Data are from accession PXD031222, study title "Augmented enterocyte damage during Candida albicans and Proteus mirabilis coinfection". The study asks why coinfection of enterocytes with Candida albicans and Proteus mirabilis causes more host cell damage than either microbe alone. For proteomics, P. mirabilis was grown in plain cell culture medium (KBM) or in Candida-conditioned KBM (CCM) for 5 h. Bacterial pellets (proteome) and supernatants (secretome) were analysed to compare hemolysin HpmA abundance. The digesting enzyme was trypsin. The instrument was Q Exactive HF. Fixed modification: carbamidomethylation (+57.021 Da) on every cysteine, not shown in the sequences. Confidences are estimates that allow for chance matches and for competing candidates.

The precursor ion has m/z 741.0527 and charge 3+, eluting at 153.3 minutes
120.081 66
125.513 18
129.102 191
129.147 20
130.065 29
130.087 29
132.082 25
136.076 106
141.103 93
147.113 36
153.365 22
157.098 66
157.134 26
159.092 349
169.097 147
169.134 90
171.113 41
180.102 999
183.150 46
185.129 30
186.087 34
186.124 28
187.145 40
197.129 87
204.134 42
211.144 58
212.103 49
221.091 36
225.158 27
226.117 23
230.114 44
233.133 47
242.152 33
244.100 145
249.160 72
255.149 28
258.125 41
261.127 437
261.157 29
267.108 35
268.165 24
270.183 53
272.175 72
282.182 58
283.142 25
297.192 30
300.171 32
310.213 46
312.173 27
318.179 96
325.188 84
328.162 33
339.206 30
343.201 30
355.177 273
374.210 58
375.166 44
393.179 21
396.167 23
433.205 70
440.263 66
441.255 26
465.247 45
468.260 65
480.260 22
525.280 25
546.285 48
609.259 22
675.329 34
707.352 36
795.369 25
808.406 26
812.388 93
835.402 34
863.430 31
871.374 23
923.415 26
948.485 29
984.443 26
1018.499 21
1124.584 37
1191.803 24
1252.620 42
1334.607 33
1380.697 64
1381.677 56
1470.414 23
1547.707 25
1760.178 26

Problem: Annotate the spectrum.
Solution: y1 at 147.11, y2 at 204.13, y3 at 318.18, y4 at 433.21, y5 at 546.29, y6 at 675.33, y7 at 812.39, y10 at 1124.58, y12 at 1252.62, y14 at 1380.70, b2 at 261.13, b3 at 374.21, y1-H2O at 129.10, y1-NH3 at 130.09, y2-H2O at 186.12, y7-NH3 at 795.37, y8-NH3 at 923.42, b2-CH4SO at 197.13, b3-CH4SO at 310.21, a2 at 233.13, int. GAG at 186.09, int. LGA at 242.15, int. LPA at 282.18, int. PAW at 355.18, int. LPAW at 468.26, int. PAWLG at 525.28, imm. W at 159.09

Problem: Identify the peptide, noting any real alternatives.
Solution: LM[Oxidation]LPAWLGAGAALQHEIDNGK, probability 0.99

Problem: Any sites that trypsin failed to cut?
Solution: No missed sites.